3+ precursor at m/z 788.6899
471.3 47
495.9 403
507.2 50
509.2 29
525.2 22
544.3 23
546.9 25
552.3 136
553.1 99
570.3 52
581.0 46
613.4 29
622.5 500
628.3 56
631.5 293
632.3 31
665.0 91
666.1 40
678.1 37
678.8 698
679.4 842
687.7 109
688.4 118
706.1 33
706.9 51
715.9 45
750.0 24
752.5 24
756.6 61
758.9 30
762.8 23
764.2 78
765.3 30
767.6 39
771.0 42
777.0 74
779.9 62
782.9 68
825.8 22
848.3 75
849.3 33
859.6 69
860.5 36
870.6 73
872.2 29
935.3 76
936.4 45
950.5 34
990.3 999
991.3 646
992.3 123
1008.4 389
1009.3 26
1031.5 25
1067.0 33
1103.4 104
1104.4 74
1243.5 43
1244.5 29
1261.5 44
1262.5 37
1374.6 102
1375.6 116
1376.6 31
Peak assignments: {"y7": 764.2, "y9": 990.3, "y9^2": 495.9, "y10^2": 552.3, "y15^2": 758.9, "b2": 471.3, "b4": 688.4, "b5": 848.3, "b6": 935.3, "b11": 1374.6, "b11^2": 687.7, "b17^2": 1031.5, "b18^2": 1067.0, "b11-H2O^2": 678.8, "b10-H2O^2 or y12-H2O^2": 622.5, "b10^2 or y12^2": 631.5, "y10 or b8": 1103.4, "y7 iso1": 765.3, "b5 iso1": 849.3, "b6 iso1": 936.4, "y9 iso1": 991.3}
Ranked matches:
* (tmt)-QLC(cam)GC(cam)SPAGTLPEGC(cam)DEAGR: confident, 99%
Intensity explained: 59%
Bonds covered: 9 of 19
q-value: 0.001
Protein match: Laminin subunit alpha-5 (LAMA5, O15230)
Specificity: one end was not made by the enzyme
Stretches of unproven order: Q1-L2, C3-G4, P7-T10, P12-E13, G14-E17, G19-R20

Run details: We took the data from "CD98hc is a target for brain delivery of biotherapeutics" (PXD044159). Sample: Homo sapiens. Protease used: trypsin. Spectra from Orbitrap Fusion, fragmentation method CID. Expect fragment mass errors of up to 0.5 m/z.